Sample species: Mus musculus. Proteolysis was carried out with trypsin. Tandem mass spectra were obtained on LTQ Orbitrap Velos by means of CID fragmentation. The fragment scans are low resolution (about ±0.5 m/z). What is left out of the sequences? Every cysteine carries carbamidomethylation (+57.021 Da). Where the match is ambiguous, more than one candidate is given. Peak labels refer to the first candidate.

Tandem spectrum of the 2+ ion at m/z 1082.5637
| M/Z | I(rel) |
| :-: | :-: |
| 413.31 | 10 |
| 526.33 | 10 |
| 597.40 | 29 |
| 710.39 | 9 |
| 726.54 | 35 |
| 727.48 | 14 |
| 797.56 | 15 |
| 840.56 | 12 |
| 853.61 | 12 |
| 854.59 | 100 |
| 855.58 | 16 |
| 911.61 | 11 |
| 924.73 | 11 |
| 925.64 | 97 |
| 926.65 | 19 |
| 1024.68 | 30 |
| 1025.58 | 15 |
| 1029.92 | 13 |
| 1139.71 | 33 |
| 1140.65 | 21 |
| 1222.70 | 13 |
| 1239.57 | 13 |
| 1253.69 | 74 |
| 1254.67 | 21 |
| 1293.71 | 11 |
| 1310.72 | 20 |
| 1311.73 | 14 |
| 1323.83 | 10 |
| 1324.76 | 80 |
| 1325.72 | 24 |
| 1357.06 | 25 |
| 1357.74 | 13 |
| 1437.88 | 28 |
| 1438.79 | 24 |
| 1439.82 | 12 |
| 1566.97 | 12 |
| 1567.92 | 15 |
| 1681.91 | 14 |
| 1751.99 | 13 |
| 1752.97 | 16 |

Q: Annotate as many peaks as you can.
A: y_3 (413.31) | y_4 (526.33) | y_5 (597.40) | y_6 (726.54) | y_7 (797.56) | y_8 (854.59) | y_9 (925.64) | y_10 (1024.68) | y_11 (1139.71) | y_12 (1253.69) | y_13 (1324.76) | y_14 (1437.88) | y_15 (1566.97) | y_16 (1681.91) | y_17 (1752.97) | b_7 (727.48) | b_8 (840.56) | b_9 (911.61) | b_13 (1310.72) | b_16 (1567.92) | b_18 (1751.99) | b_7-NH3 (710.39) | b_12-NH3 (1222.70) | b_13-NH3 (1293.71) | y_8 M+1 (855.58) | y_9 M+1 (926.65) | y_12 M+1 (1254.67) | b_13 M+1 (1311.73) | y_13 M+1 (1325.72)

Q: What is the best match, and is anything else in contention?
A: ALINADELANDVAGAEALLDR[Label:13C(6)15N(4)]
Conf.: very strong, 99%
Competing matches: none close

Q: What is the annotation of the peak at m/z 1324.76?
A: The ion observed at m/z 1324.76 is y_13. It represents the last 13 residues (ANDVAGAEALLDR), charge 1+.